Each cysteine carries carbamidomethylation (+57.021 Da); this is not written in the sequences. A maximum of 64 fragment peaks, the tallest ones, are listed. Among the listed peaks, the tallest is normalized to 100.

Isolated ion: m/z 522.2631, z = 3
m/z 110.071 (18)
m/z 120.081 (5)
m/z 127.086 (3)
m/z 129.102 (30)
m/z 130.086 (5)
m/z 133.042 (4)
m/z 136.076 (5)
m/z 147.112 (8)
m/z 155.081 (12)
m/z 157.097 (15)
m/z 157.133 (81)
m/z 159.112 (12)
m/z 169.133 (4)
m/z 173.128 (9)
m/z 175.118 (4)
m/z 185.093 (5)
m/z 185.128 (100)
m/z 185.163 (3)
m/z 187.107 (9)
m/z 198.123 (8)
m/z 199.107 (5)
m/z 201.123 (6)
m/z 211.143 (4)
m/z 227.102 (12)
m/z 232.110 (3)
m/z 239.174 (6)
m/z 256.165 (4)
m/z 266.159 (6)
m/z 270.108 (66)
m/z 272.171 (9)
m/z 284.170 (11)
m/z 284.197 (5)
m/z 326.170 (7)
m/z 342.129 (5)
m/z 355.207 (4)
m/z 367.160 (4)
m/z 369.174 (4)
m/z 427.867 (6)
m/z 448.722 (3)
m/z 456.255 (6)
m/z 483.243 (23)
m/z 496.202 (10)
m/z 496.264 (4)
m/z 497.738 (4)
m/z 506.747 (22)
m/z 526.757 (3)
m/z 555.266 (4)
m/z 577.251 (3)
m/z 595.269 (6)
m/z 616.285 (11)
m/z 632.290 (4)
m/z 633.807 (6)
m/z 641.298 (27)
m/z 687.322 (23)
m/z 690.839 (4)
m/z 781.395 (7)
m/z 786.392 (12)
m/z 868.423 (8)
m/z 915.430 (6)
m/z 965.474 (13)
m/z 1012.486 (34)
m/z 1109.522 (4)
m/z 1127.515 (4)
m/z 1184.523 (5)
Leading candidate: ALVPGDPEVACTAHK - 99%
Mods: only the fixed ones
Formula: C67H109N19O22S
Precursor mass error: -2.6 ppm
Taxon: Homo sapiens
Neutral mass: 1563.767 Da
Peak labels: 147.112 = y1+, 284.170 = y2+, 355.207 = y3+, 456.255 = y4+, 616.285 = y5+, 687.322 = y6+, 786.392 = y7+, 915.430 = y8+, 1012.486 = y9+, 506.747 = y9++, 1127.515 = y10+, 1184.523 = y11+, 641.298 = y12++, 427.867 = y12+++, 690.839 = y13++, 185.128 = b2+, 284.197 = b3+, 1109.522 = b11+, 129.102 = y1-H2O+, 130.086 = y1-NH3+, 266.159 = y2-H2O+, 497.738 = y9-H2O++, 632.290 = y12-H2O++, 157.133 = a2+, 127.086 = int PG-CO, 155.081 = int PG, 199.107 = int PE-CO, 227.102 = int PE, 270.108 = int PGD, 326.170 = int PEV, 342.129 = int DPE, 367.160 = int PGDP, 369.174 = int VPGD, 496.202 = int PGDPE, 595.269 = int PGDPEV, 110.071 = Imm-H, 133.042 = Imm-C(cam)

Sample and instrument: Sample origin: Homo sapiens. Recorded for this sample: material: urine; clinical group: healthy; extract: protein fraction (ultrafiltration retentate, digested); fraction: fraction 6; method: LC-MS/MS, Q Exactive. Fragmented by HCD.